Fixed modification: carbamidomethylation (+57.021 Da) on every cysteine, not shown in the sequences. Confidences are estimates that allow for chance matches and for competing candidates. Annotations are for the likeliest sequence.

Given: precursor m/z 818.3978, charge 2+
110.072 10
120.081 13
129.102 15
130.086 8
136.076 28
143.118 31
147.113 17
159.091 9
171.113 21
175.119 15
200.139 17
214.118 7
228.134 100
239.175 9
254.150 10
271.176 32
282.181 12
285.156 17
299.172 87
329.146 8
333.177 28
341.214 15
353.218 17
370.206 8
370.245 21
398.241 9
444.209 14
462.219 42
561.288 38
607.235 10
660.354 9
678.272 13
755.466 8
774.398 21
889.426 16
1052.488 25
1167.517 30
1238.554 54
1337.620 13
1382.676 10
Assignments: y1 at 147.113; y3 at 333.177; y4 at 462.219; y5 at 561.288; y6 at 660.354; y7 at 774.398; y8 at 889.426; y9 at 1052.488; y10 at 1167.517; y11 at 1238.554; y12 at 1337.620; b3 at 228.134; b4 at 299.172; b5 at 398.241; y1-H2O at 129.102; y1-NH3 at 130.086; y4-H2O at 444.209; a3 at 200.139; a4 at 271.176; a5 at 370.245; GI-CO internal at 143.118; GI internal at 171.113; NV internal at 214.118; N[+0.9840]NV internal at 329.146; immonium Y at 136.076
Candidate: GGIAVADYN[+0.9840]NVVEGEK
Match confidence: 95%
PTMs: deamidation on N9
Precursor mass error: +1.4 ppm
Intensity explained: 80%
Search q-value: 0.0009
Residues whose order the peaks leave open: G1-I3, G14-E15

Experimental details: Organisms in this study: Spodoptera frugiperda and Trichoplusia ni. Protease for the digest: trypsin. Note that fragments of known charge are reported as if singly charged.